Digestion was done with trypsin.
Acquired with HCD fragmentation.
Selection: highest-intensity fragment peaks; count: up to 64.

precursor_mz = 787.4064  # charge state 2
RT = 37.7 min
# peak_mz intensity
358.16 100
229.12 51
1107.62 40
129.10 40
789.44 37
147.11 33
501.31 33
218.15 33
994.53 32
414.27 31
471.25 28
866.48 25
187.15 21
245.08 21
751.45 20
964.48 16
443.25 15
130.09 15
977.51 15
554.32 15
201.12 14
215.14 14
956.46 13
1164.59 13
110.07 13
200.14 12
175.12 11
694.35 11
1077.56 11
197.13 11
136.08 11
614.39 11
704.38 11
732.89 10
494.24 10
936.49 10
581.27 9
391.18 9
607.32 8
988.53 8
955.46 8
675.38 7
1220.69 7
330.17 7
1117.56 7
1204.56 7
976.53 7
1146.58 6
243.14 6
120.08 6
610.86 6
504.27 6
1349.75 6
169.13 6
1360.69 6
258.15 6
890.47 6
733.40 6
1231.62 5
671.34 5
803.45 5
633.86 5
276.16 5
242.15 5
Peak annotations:
147.11: y1 +K
276.16: y2 +E
391.18: y3 +D
504.27: y4 +I
704.38: y6 +SL
803.45: y7 +V
988.53: y9 +AN
1117.56: y10 +E
1231.62: y11 +N
215.14: b2 +TL
129.10: y1-H2O
130.09: y1-NH3
258.15: y2-H2O
671.34: y12-H2O++
197.13: b2-H2O
187.15: a2
Match: TLQNEANVSLIDEK (confidence 99%)
Modified residues: none; Matched intensity: 20%; Precursor neutral mass: 1572.798 Da; Order not fixed by the main ion series: T1-L2, A6-N7, S9-L10